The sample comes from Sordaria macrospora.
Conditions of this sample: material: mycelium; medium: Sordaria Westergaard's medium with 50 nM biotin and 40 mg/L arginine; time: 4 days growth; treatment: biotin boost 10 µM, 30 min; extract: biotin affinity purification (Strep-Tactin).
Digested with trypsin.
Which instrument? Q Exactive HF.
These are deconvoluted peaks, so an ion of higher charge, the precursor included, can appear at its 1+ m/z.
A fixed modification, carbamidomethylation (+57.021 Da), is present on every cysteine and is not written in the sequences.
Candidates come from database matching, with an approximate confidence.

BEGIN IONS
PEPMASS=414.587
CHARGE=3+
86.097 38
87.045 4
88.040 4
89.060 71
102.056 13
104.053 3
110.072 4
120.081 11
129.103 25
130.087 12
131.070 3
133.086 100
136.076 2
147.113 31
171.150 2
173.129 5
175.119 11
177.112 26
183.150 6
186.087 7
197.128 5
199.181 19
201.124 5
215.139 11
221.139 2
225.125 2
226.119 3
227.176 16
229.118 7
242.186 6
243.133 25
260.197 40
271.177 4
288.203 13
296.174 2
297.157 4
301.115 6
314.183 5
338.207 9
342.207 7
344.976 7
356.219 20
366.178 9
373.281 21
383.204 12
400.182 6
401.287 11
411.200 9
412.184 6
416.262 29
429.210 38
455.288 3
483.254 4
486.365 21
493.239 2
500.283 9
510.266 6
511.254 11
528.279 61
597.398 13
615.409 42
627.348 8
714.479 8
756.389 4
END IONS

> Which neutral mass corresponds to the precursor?
A neutral mass of 1240.739 Da follows from (m/z − 1.00728) × 3.

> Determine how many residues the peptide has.
Its length is 11 residues.

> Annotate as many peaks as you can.
y1 147.113 | y2 260.197 | y3 373.281 | y4 486.365 | y5 615.409 | y6 714.479 | b3 314.183 | b4 429.210 | b5 528.279 | b6 627.348 | b7 756.389 | y1-H2O 129.103 | y1-NH3 130.087 | y2-H2O 242.186 | y5-H2O 597.398 | b2-NH3 226.119 | b3-H2O 296.174 | b3-NH3 297.157 | b4-H2O 411.200 | b4-NH3 412.184 | b5-H2O 510.266 | b5-NH3 511.254 | a5 500.283 | int. NA 186.087 | int. LL-CO 199.181 | int. VE-CO 201.124 | int. EL-CO 215.139 | int. EL-H2O 225.125 | int. LL 227.176 | int. VE 229.118 | int. EL 243.133 | int. NAD 301.115 | int. ELL-H2O 338.207 | int. ELL 356.219 | int. NADV 400.182 | int. VELL 455.288 | L/I immonium 86.097 | D immonium 88.040 | E immonium 102.056

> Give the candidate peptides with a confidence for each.
KNADVVELLLK
Match probability: 99%